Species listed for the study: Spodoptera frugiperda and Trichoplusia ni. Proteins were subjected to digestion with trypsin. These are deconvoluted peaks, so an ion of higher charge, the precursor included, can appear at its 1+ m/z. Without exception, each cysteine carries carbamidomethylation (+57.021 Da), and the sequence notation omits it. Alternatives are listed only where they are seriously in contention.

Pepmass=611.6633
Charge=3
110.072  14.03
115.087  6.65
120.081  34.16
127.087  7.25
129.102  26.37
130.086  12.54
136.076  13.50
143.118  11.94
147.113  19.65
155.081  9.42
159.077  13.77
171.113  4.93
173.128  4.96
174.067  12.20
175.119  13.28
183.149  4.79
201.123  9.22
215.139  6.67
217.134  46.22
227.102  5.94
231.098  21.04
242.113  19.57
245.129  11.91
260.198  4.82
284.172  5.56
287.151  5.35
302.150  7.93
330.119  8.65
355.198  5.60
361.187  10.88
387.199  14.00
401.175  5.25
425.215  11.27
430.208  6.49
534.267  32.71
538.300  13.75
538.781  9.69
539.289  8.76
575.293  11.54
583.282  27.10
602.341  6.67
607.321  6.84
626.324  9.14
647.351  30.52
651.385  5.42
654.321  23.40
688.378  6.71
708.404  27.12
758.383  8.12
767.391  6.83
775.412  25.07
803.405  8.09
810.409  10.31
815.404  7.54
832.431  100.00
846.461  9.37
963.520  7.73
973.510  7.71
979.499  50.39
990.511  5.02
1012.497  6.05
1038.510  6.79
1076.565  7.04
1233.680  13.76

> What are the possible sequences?
TGSPEKPLSDLGLLSYR
Probability correct: 99%

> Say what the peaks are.
708.404 [y_6+]; 159.077 [b_2+]; 1233.680 [y_11+]; 538.300 [y_4+]; 136.076 [immonium Y]; 175.119 [y_1+]; 425.215 [y_3+]; 1012.497 [b_10+]; 651.385 [y_5+]